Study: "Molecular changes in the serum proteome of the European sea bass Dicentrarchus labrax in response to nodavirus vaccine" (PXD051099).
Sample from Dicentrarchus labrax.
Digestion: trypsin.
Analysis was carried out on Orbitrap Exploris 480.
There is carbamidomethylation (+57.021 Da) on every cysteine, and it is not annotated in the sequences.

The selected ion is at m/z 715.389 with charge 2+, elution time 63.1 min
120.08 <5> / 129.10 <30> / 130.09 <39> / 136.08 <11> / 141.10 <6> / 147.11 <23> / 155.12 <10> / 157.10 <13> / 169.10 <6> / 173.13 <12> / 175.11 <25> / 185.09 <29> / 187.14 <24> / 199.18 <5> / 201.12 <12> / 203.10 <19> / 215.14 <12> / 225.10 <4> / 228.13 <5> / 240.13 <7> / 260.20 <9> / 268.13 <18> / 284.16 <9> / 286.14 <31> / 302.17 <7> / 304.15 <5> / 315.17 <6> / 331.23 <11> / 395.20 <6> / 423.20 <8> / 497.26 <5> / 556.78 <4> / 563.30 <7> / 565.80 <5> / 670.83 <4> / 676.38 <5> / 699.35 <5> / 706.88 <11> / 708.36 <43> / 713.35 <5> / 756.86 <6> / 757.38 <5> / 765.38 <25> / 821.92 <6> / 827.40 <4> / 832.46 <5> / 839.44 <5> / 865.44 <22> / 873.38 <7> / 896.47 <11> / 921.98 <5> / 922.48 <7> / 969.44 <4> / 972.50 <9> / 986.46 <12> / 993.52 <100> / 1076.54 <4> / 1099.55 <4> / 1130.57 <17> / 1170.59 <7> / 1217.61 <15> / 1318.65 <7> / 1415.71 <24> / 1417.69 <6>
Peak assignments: y_1 at 147.11, y_2 at 260.20, y_3 at 331.23, y_7 at 832.46, b_1 at 155.12, b_6 at 713.35, b_7 at 873.38, b_8 at 986.46, b_9 at 1099.55, b_10 at 1170.59, y_1-H2O at 129.10, y_1-NH3 at 130.09, b_8-NH3 at 969.44, precursor-NH3^2 at 706.88
Proposed sequence: [Delta:H(2)C(2)]-KDNTIDCIIAIK (35%)
Measured neutral mass: 1428.763 Da